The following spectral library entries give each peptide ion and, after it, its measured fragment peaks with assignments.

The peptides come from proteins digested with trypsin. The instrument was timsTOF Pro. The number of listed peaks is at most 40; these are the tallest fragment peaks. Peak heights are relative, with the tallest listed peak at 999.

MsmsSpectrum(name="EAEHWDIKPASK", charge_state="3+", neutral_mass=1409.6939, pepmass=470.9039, ions=[
    (226.103, 160),
    (234.145, 174, "y2"),
    (266.111, 168),
    (291.149, 184),
    (294.142, 198),
    (305.182, 187, "y3"),
    (309.061, 158),
    (336.129, 214),
    (348.112, 158),
    (376.189, 166),
    (377.171, 171),
    (384.233, 385),
    (402.233, 999, "y4"),
    (416.824, 195),
    (421.157, 171),
    (421.182, 430),
    (439.174, 174, "internal HWD"),
    (445.244, 160),
    (449.182, 355, "b4-H2O"),
    (462.210, 160),
    (465.233, 248, "parent-NH3+++"),
    (467.185, 323, "b4"),
    (495.291, 174),
    (530.325, 160, "y5"),
    (531.334, 184),
    (560.301, 190),
    (562.257, 174),
    (590.262, 270),
    (617.239, 195),
    (621.222, 192),
    (635.258, 195, "b5-H2O"),
    (635.289, 206),
    (639.252, 192),
    (651.285, 200),
    (675.348, 251),
    (731.309, 278),
    (748.340, 403),
    (750.284, 353, "b6-H2O"),
    (751.282, 566),
    (768.293, 871, "b6")
])
Estimated confidence: almost certain, 99%

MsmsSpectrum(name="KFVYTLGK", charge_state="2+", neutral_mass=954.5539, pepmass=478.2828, ions=[
    (133.601, 123),
    (235.144, 199),
    (317.215, 330, "y3"),
    (323.141, 127),
    (327.203, 163),
    (332.193, 205, "y6-NH3++"),
    (334.170, 280),
    (358.211, 370, "b3-NH3"),
    (363.161, 125),
    (364.181, 542),
    (364.193, 176),
    (375.238, 194, "b3"),
    (410.203, 163, "internal FVY"),
    (410.217, 136),
    (411.212, 142),
    (418.263, 928, "y4"),
    (420.191, 117),
    (425.296, 115),
    (440.267, 151),
    (490.267, 176),
    (492.281, 142),
    (493.246, 175),
    (493.277, 178),
    (510.305, 163, "a4"),
    (511.251, 159, "internal FVYT"),
    (525.272, 215),
    (538.298, 704, "b4"),
    (562.302, 119),
    (563.309, 198, "y5-H2O"),
    (568.284, 119),
    (581.327, 715, "y5"),
    (606.335, 146),
    (621.339, 305, "b5-H2O"),
    (640.346, 123),
    (666.294, 142),
    (680.395, 232, "y6"),
    (681.395, 267),
    (690.401, 146),
    (827.470, 999, "y7"),
    (838.450, 151)
])
Estimated confidence: almost certain, 99%

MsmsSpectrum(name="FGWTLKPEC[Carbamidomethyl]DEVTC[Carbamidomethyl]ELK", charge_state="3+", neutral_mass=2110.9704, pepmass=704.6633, ions=[
    (327.144, 55),
    (363.176, 67),
    (372.231, 48),
    (389.238, 45, "y3"),
    (440.227, 41),
    (459.237, 45),
    (504.210, 68, "internal TC[Carbamidomethyl]EL"),
    (507.215, 52),
    (548.277, 44),
    (549.268, 99, "y4"),
    (603.211, 37),
    (605.306, 52, "b5"),
    (631.200, 38, "internal PEC[Carbamidomethyl]DE"),
    (632.290, 61),
    (650.317, 476, "y5"),
    (699.669, 41),
    (723.339, 50),
    (730.268, 77, "internal PEC[Carbamidomethyl]DEV"),
    (746.839, 43),
    (749.384, 244, "y6"),
    (753.384, 37),
    (759.298, 36),
    (812.386, 81),
    (878.426, 97, "y7"),
    (881.411, 59),
    (993.457, 129, "y8"),
    (1029.451, 49),
    (1153.484, 81, "y9"),
    (1361.581, 38),
    (1379.582, 999, "y11"),
    (1380.634, 36),
    (1489.668, 105, "y12-H2O"),
    (1507.676, 499, "y12"),
    (1620.761, 229, "y13"),
    (1703.799, 86, "y14-H2O"),
    (1721.802, 647, "y14"),
    (1890.853, 108, "y15-NH3"),
    (1907.882, 186, "y15"),
    (1946.895, 111, "y16-H2O"),
    (1964.908, 587, "y16")
])
Estimated confidence: almost certain, 99%

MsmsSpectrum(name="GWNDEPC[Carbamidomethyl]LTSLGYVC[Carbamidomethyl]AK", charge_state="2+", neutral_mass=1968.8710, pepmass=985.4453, ions=[
    (244.110, 22, "b2"),
    (358.151, 20, "b3"),
    (359.117, 39, "internal NDE"),
    (359.134, 20),
    (378.179, 42, "y3"),
    (473.177, 40, "b4"),
    (477.252, 24, "y4"),
    (539.186, 53),
    (557.196, 51),
    (574.225, 97, "a5"),
    (584.195, 78),
    (602.219, 242, "b5"),
    (640.310, 26, "y5"),
    (672.338, 19, "internal PC[Carbamidomethyl]LTSL"),
    (684.837, 155, "y12++"),
    (697.335, 110, "y6"),
    (699.334, 48),
    (789.373, 32),
    (810.413, 58, "y7"),
    (864.396, 32),
    (897.449, 214, "y8"),
    (967.348, 20),
    (968.429, 21),
    (972.392, 63, "b8"),
    (976.439, 62, "parent-H2O++"),
    (987.405, 28),
    (998.496, 170, "y9"),
    (1073.432, 60, "b9"),
    (1111.588, 38, "y10"),
    (1368.666, 518, "y12"),
    (1576.695, 26),
    (1592.718, 20, "b14"),
    (1612.729, 44, "y14"),
    (1707.778, 33),
    (1790.585, 26),
    (1953.763, 32),
    (1953.867, 123),
    (1969.783, 89),
    (1969.876, 999, "parent"),
    (2952.180, 83)
])
Estimated confidence: almost certain, 99%